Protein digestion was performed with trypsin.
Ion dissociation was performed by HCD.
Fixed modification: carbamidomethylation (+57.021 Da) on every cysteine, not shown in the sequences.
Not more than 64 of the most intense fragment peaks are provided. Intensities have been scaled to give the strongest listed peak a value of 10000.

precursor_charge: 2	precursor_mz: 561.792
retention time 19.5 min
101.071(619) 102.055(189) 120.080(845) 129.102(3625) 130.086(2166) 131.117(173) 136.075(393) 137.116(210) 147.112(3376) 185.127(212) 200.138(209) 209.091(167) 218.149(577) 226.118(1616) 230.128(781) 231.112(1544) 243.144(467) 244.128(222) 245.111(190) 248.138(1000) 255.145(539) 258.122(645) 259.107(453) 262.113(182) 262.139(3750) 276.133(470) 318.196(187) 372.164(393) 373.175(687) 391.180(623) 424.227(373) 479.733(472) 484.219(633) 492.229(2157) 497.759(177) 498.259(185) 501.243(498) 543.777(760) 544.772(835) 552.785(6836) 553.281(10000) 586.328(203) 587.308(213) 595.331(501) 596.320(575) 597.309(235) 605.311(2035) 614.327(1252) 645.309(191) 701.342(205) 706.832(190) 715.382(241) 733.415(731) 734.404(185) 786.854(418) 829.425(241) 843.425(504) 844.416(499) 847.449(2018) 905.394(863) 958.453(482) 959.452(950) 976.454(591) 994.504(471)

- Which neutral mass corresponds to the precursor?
  Result 1121.569 Da; calc: (m/z − 1.00728) × 2.

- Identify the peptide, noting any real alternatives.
  QFNKLTEDK
ID confidence: firm, 99%

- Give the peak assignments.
  147.112: y1 +K
262.139: y2 +D
391.180: y3 +E
492.229: y4 +T
605.311: y5 +L
733.415: y6 +K
847.449: y7 +N
424.227: y7^2
994.504: y8 +F
497.759: y8^2
276.133: b2 +QF
129.102: y1-H2O
130.086: y1-NH3
244.128: y2-H2O
245.111: y2-NH3
373.175: y3-H2O
587.308: y5-H2O
258.122: b2-H2O
259.107: b2-NH3
372.164: b3-H2O
501.243: b4-NH3
614.327: b5-NH3
715.382: b6-NH3
843.425: b7-H2O
844.416: b7-NH3
958.453: b8-H2O
959.452: b8-NH3
479.733: b8-H2O^2
101.071: a1
248.138: a2
552.785: precursor-H2O^2
553.281: precursor-NH3^2
243.144: NK internal
102.055: imm E
120.080: imm F
498.259: y8^2 isotope

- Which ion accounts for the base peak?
  Ion: precursor-NH3^2. m/z: 553.281. Corresponds to the whole peptide after loss of ammonia.

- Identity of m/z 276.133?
  That's b2 at m/z 276.133, in other words the first 2 residues (QF), charge 1+.

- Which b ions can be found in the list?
  b2.

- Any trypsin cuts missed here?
  1, located after K4.